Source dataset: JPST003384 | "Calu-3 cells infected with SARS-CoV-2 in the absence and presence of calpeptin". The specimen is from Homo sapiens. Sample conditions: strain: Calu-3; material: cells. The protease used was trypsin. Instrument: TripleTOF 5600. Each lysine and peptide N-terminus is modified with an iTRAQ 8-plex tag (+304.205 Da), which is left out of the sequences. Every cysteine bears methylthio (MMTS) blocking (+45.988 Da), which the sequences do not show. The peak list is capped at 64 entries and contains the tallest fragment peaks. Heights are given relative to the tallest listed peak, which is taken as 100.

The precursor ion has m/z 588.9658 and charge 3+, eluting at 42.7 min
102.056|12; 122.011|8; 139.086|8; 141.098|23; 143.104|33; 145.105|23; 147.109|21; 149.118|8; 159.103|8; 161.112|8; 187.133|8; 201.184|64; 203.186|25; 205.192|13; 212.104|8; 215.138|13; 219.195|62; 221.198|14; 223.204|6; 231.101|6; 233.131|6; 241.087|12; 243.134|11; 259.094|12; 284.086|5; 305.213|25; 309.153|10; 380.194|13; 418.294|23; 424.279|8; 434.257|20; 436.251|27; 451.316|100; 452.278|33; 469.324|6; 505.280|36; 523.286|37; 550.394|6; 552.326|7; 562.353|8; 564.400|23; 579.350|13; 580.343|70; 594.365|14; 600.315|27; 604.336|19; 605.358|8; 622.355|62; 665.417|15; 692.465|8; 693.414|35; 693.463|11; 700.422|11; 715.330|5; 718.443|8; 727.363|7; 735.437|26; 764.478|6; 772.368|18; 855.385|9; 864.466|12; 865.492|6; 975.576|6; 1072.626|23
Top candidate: MSVIEEGDCK (0.99)
Mods: only the fixed ones; Chemical formula: C59[13C]14H125N17[15N]2O24S3; Calculated monoisotopic mass: 1763.8717 Da; Backbone bonds with an ion: 9 of 9; From protein: Glycogen phosphorylase, brain form (PYGB, P11216); Protein positions: 429-438; Precursor neutral mass: 1763.876 Da; Stretches of unproven order: none
Annotated peaks:
102.056|12 immonium E; 122.011|8 ?; 139.086|8 ?; 141.098|23 ?; 143.104|33 ?; 145.105|23 ?; 147.109|21 ?; 149.118|8 ?; 159.103|8 ?; 161.112|8 ?; 187.133|8 ?; 201.184|64 ?; 203.186|25 ?; 205.192|13 ?; 212.104|8 ?; 215.138|13 ?; 219.195|62 ?; 221.198|14 ?; 223.204|6 ?; 231.101|6 ?; 233.131|6 ?; 241.087|12 ?; 243.134|11 ?; 259.094|12 ?; 284.086|5 ?; 305.213|25 tag ion; 309.153|10 ?; 380.194|13 ?; 418.294|23 ?; 424.279|8 ?; 434.257|20 ?; 436.251|27 b1; 451.316|100 y1; 452.278|33 ?; 469.324|6 ?; 505.280|36 b2-H2O; 523.286|37 b2; 550.394|6 ?; 552.326|7 ?; 562.353|8 ?; 564.400|23 ?; 579.350|13 ?; 580.343|70 ?; 594.365|14 a3; 600.315|27 y2; 604.336|19 b3-H2O; 605.358|8 ?; 622.355|62 b3; 665.417|15 ?; 692.465|8 ?; 693.414|35 ?; 693.463|11 ?; 700.422|11 ?; 715.330|5 y3; 718.443|8 ?; 727.363|7 ?; 735.437|26 b4; 764.478|6 ?; 772.368|18 y4; 855.385|9 ?; 864.466|12 b5; 865.492|6 ?; 975.576|6 ?; 1072.626|23 ?